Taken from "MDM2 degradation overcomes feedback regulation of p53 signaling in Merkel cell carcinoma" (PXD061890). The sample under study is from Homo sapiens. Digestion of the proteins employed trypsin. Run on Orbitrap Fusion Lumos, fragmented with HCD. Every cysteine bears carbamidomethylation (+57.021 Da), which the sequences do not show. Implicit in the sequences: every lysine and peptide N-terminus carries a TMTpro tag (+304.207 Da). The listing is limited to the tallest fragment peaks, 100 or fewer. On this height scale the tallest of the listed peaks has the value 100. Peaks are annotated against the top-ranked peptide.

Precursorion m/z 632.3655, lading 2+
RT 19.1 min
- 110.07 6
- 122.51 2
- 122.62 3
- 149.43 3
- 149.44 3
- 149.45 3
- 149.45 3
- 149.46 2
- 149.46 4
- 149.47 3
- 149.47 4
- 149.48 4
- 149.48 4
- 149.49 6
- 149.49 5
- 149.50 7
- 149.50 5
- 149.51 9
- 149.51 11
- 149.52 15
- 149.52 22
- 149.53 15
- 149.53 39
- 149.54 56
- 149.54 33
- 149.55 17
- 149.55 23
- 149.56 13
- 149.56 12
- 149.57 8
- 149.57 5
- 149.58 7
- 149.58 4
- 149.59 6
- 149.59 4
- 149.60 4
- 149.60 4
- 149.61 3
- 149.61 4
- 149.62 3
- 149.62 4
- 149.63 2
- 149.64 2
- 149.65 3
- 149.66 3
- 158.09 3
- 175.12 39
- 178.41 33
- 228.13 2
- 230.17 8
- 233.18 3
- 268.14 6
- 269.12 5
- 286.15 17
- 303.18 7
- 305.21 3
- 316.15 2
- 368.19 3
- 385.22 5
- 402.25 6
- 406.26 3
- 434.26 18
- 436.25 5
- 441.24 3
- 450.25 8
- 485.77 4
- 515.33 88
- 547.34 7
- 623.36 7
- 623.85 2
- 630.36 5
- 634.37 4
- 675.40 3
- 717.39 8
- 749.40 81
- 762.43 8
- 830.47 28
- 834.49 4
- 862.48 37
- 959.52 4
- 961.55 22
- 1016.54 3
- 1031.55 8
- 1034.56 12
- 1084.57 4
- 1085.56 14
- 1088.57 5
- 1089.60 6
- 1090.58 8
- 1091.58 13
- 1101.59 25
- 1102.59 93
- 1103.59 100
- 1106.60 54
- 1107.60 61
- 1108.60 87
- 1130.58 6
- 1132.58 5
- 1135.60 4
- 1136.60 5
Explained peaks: {"y1": 175.12, "y2": 303.18, "y3": 402.25, "y4": 515.33, "y5": 630.36, "y6": 717.39, "y7": 830.47, "b1": 434.26, "b2": 547.34, "b3": 634.37, "b4": 749.40, "b5": 862.48, "b6": 961.55, "y1-NH3": 158.09, "y2-NH3": 286.15, "y3-NH3": 385.22, "a1": 406.26, "a5": 834.49, "parent-H2O^2": 623.36, "parent-NH3^2": 623.85, "int(ISD)": 316.15, "cleaved tag": 305.21}
What it could be:
* EISDIVQR (0.99)
Formula: C48[13C]7H95N13[15N]2O18
Calculated mass: 1262.7155 Da
Mass error: +0.7 ppm
Backbone bonds with an ion: 7 of 7
From protein: Tyrosine-protein kinase ABL1 (ABL1, P00519)
Location: 1123-1130
Order not fixed by the main ion series: none